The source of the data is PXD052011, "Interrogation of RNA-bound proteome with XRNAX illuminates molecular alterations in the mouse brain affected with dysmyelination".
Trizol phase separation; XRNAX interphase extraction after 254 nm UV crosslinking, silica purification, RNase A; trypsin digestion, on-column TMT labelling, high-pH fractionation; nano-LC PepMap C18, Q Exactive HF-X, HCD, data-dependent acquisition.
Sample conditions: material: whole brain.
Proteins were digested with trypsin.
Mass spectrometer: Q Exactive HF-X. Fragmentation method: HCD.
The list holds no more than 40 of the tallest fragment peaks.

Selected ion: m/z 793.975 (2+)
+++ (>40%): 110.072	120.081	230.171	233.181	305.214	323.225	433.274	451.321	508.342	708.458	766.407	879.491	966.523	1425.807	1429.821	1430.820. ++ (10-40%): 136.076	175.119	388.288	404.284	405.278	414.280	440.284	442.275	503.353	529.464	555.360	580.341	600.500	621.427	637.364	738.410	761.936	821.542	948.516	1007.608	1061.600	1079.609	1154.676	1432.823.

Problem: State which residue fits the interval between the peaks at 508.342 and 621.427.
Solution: Spacing 113.085 -> leucine or isoleucine (L/I), residue mass 113.084.

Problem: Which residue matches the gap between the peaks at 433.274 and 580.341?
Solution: It works out to 147.067, which fits phenylalanine (F) (residue mass 147.068).

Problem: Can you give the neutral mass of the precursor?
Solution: 1585.935 Da, i.e. (m/z − 1.00728) × 2.

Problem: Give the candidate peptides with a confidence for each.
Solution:
* [TMTpro]-QFGELSLGK[TMTpro] [0.99]

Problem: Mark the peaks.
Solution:
| m/z | ion |
|---|---|
| 451.321 | y(1) |
| 508.342 | y(2) |
| 621.427 | y(3) |
| 708.458 | y(4) |
| 821.542 | y(5) |
| 1007.608 | y(7) |
| 1154.676 | y(8) |
| 433.274 | b(1) |
| 580.341 | b(2) |
| 637.364 | b(3) |
| 766.407 | b(4) |
| 879.491 | b(5) |
| 966.523 | b(6) |
| 1079.609 | b(7) |
| 948.516 | b(6)-H2O |
| 1061.600 | b(7)-H2O |
| 405.278 | a(1) |
| 738.410 | a(4) |
| 120.081 | F immonium |
| 305.214 | cleaved tag |

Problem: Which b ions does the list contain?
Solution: b1, b2, b3, b4, b5, b6 and b7.

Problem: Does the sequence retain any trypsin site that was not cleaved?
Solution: The peptide contains none.